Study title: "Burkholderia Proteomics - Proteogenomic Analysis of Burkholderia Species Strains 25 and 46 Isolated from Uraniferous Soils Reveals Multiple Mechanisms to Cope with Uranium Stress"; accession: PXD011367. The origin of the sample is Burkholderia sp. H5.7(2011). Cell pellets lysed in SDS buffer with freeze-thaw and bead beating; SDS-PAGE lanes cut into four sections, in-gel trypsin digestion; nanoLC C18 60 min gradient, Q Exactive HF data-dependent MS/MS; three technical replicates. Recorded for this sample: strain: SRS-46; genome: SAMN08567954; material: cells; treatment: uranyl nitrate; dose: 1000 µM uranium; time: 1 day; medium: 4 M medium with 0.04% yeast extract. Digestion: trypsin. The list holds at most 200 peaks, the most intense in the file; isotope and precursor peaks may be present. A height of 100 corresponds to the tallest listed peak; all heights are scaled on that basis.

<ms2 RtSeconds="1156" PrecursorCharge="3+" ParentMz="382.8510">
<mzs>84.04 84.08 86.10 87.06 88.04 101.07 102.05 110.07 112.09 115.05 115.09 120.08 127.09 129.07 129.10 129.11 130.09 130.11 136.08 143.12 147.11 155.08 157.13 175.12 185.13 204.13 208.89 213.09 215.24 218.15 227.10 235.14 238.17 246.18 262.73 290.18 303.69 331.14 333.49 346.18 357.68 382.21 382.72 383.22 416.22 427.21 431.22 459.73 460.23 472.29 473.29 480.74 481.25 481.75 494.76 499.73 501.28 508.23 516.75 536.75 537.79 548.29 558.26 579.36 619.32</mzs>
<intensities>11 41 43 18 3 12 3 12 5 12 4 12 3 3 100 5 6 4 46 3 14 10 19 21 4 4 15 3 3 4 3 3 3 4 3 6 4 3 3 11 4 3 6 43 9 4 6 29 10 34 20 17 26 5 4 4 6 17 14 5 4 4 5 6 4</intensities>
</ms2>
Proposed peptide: GGNGFRPDNGR (confident, 99%)
PTMs: none; Formula: C46H71N19O16; Calculated mass: 1145.5326 Da; Intensity explained: 23%; Cleavages seen: 7 of 10; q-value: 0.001; Observed mass: 1145.531 Da; Order not shown by the fragments: P7-D8, N9-G10
What each peak is: y1 (175.12), y3 (346.18), y5 (558.26), y6^2+ (357.68), y7^2+ (431.22), y8^2+ (459.73), y9^2+ (516.75), b2 (115.05), y9-NH3^2+ (508.23), y10-NH3^2+ (536.75), a2 (87.06), D immonium (88.04), R-NH3 immonium (112.09), F immonium (120.08), R immonium (129.11), y8^2+ iso1 (460.23)